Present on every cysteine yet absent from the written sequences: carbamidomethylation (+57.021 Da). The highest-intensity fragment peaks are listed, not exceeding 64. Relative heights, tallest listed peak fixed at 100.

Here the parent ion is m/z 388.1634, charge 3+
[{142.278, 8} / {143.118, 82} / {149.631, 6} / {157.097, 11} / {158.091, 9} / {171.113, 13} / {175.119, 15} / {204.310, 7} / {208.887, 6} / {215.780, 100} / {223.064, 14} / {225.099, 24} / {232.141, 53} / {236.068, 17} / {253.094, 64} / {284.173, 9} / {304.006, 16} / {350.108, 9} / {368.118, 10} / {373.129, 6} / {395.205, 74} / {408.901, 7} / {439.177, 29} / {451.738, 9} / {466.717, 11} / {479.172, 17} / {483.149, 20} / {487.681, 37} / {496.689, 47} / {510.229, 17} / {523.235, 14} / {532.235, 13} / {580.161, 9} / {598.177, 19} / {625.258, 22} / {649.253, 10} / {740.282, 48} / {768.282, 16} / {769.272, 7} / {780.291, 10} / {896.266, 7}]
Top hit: GLDHDDDYGR
ID confidence: 99%
Modified residues: none | Elemental formula: C47H67N15O20 | Monoisotopic mass: 1161.4687 Da | Precursor error: -0.3 ppm | Intensity explained: 63% | Bonds covered: 8 of 9 | Protein match: Tight junction protein 2 (TJP2, A0A3Q1NJS7) | Protein's organism: Bos taurus | Measured neutral mass: 1161.468 Da
Fragment annotation:
a2 143.12
y1-NH3 158.09
b2 171.11
y1 175.12
internal-DH-CO 225.10
y2 232.14
internal-DH 253.09
internal-DHD 368.12
y3 395.21
y7 2+ 439.18
internal-DHDD 483.15
y8-H2O 2+ 487.68
y8 2+ 496.69
y4 510.23
y5 625.26
y6 740.28
b7 768.28

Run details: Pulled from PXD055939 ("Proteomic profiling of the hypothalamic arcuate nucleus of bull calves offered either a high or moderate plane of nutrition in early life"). The analysed material came from Bos taurus. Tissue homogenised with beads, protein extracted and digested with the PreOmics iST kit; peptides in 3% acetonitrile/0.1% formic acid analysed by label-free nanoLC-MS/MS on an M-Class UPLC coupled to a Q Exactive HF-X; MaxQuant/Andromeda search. Sample details: material: hypothalamic arcuate nucleus. Digest: trypsin. Ion dissociation was performed by HCD.